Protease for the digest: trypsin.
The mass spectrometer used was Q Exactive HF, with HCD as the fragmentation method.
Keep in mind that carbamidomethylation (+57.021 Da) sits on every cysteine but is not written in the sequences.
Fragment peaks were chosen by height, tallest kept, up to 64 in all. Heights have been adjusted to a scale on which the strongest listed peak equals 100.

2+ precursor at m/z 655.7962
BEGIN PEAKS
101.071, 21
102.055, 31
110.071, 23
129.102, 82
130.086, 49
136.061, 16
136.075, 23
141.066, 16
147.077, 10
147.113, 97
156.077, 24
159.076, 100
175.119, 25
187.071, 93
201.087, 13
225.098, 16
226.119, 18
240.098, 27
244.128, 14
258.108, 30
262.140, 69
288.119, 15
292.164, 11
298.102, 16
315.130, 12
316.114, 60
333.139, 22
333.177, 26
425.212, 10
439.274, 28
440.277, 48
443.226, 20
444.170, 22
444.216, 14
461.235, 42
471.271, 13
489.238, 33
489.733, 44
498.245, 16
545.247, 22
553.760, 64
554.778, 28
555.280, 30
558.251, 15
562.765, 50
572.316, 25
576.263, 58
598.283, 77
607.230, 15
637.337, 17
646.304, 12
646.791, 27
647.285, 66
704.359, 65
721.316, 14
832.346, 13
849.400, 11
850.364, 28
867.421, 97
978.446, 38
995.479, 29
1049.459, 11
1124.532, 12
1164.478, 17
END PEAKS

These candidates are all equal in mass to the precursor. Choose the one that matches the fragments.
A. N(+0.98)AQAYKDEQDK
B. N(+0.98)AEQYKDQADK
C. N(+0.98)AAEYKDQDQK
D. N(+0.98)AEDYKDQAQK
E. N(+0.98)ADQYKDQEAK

Choice B (N(+0.98)AEQYKDQADK).

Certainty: 99%
Assigned peaks:
ion	m/z
Q immonium	101.07
E immonium	102.06
y1-H2O	129.10
y1-NH3	130.09
Y immonium	136.08
y1	147.11
a2	159.08
b2	187.07
AE internal	201.09
EQ-H2O internal	240.10
y2-H2O	244.13
EQ internal	258.11
y2	262.14
a3	288.12
YK internal	292.16
b3-H2O	298.10
DQA internal	315.13
b3	316.11
y3	333.18
y7-H2O++	425.21
y4-H2O	443.23
b4	444.17
y4	461.24
y8-H2O++	489.24
y8-NH3++	489.73
y8++	498.25
y9-H2O++	553.76
y5-H2O	558.25
y9++	562.77
y5	576.26
y10++	598.28
b5	607.23
parent-H2O++	646.79
parent-NH3++	647.29
y6	704.36
b7-H2O	832.35
b7	850.36
y7	867.42
y8-NH3	978.45
y8	995.48
b9	1049.46
y9	1124.53
b10	1164.48